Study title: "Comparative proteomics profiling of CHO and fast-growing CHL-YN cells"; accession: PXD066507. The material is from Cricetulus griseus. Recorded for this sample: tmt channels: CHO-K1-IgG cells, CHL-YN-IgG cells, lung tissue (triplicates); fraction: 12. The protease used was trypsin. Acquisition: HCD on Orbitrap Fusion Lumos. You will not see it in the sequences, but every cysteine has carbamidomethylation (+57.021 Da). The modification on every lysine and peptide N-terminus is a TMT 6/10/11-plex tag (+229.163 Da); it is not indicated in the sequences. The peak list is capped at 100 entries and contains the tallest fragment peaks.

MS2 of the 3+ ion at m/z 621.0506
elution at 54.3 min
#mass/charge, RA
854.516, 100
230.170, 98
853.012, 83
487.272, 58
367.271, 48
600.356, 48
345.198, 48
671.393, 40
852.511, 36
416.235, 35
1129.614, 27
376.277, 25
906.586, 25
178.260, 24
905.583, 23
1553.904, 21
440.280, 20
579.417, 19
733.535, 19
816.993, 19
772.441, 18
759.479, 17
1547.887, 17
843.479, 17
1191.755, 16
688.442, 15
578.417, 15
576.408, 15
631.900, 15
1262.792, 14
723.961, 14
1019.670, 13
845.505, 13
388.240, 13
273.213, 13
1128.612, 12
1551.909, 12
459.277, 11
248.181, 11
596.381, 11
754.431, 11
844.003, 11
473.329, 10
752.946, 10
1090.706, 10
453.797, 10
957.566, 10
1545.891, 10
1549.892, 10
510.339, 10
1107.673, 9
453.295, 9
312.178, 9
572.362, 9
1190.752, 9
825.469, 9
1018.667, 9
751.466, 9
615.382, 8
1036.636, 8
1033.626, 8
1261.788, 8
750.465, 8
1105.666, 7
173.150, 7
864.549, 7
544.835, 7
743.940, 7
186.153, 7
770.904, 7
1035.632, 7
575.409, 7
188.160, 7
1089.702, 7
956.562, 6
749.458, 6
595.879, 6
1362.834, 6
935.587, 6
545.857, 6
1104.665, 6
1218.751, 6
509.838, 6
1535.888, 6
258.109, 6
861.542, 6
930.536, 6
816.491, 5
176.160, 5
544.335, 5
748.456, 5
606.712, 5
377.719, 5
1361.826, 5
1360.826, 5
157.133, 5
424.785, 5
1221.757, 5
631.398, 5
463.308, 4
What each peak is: 376.277 (y1); 733.535 (y2); 367.271 (y2^2+); 424.785 (y3^2+); 905.583 (y4); 453.295 (y4^2+); 1018.667 (y5); 509.838 (y5^2+); 1089.702 (y6); 1190.752 (y7); 595.879 (y7^2+); 1261.788 (y8); 631.398 (y8^2+); 345.198 (b1); 416.235 (b2); 487.272 (b3); 600.356 (b4); 671.393 (b5); 772.441 (b6); 843.479 (b7); 956.562 (b8); 1128.612 (b10); 750.465 (y11-NH3^2+); 754.431 (b6-H2O); 825.469 (b7-H2O); 388.240 (a2); 459.277 (a3); 572.362 (a4); 230.170 (cleaved tag); 453.797 (y4^2+ isotope); 906.586 (y4 isotope)
Plausible peptides:
* DAALATALGDKK (confidence 99%)
Modifications: only the fixed ones; Molecular formula: C74[13C]12H148N17[15N]3O24; Calculated mass: 1860.1289 Da; Share of listed intensity explained: 43%; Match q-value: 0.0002; Precursor neutral mass: 1860.130 Da; Order taken from the database: none